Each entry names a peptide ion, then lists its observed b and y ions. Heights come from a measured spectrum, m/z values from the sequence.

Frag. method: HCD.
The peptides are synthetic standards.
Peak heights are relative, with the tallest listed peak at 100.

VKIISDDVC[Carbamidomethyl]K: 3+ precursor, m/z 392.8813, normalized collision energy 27
949.466 -- 9 <y8+> / 836.382 -- 23 <y7+> / 771.425 -- 10 <b7+> / 723.298 -- 40 <y6+> / 656.398 -- 5 <b6+>
636.266 -- 56 <y5+> / 539.284 -- 39 <y9++> / 521.239 -- 69 <y4+> / 454.339 -- 12 <b4+> / 418.695 -- 1 <y7++>
406.212 -- 55 <y3+> / 386.216 -- 2 <b7++> / 362.153 -- 4 <y6++> / 341.255 -- 20 <b3+> / 328.703 -- 5 <b6++>
307.143 -- 100 <y2+> / 271.189 -- 16 <b5++> / 261.123 -- 4 <y4++> / 228.171 -- 25 <b2+> / 203.610 -- 2 <y3++>
147.113 -- 17 <y1+>

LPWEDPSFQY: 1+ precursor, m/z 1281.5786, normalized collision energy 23
1168.495 -- 11 <y9+> / 1100.505 -- 49 <b9+> / 1071.442 -- 14 <y8+> / 972.446 -- 31 <b8+> / 885.362 -- 7 <y7+>
825.378 -- 9 <b7+> / 756.320 -- 18 <y6+> / 738.346 -- 3 <b6+> / 641.293 -- 100 <y5+> / 526.266 -- 4 <b4+>
457.208 -- 2 <y3+> / 397.223 -- 1 <b3+> / 310.140 -- 2 <y2+> / 211.144 -- 1 <b2+>

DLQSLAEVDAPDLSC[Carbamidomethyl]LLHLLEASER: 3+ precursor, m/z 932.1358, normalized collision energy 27
1219.615 -- 34 <y22++> / 1176.099 -- 8 <y21++> / 1119.557 -- 100 <y20++> / 1084.039 -- 58 <y19++> / 1067.584 -- 5 <y9+>
1019.517 -- 44 <y18++> / 969.983 -- 55 <y17++> / 912.470 -- 41 <y16++> / 876.951 -- 45 <y15++> / 757.373 -- 5 <b7+>
714.369 -- 5 <y12++> / 704.357 -- 5 <y6+> / 628.330 -- 9 <b6+> / 557.293 -- 8 <b5+> / 444.209 -- 7 <b4+>
357.177 -- 8 <b3+> / 229.118 -- 7 <b2+> / 175.119 -- 6 <y1+>

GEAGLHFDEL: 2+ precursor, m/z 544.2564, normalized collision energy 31
956.411 -- 56 <b9+> / 901.441 -- 71 <y8+> / 830.404 -- 26 <y7+> / 827.368 -- 36 <b8+> / 712.341 -- 11 <b7+>
660.299 -- 32 <y5+> / 565.273 -- 25 <b6+> / 187.071 -- 100 <b2+> / 132.102 -- 67 <y1+>

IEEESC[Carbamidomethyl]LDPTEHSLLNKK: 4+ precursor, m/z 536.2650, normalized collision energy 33
1281.680 -- 1 <y11+> / 1166.653 -- 1 <y10+> / 1069.600 -- 2 <y9+> / 968.552 -- 3 <y8+> / 839.510 -- 6 <y7+>
777.901 -- 1 <y13++> / 748.282 -- 8 <b6+> / 702.451 -- 6 <y6+> / 697.886 -- 9 <y12++> / 641.344 -- 29 <y11++>
615.419 -- 3 <y5+> / 588.251 -- 5 <b5+> / 583.830 -- 100 <y10++> / 535.304 -- 12 <y9++> / 518.936 -- 1 <y13+++>
502.335 -- 5 <y4+> / 501.219 -- 11 <b4+> / 484.780 -- 4 <y8++> / 427.898 -- 1 <y11+++> / 420.259 -- 4 <y7++>
389.556 -- 13 <y10+++> / 389.251 -- 4 <y3+> / 372.177 -- 7 <b3+> / 351.729 -- 1 <y6++> / 275.208 -- 4 <y2+>
243.134 -- 11 <b2+> / 147.113 -- 8 <y1+>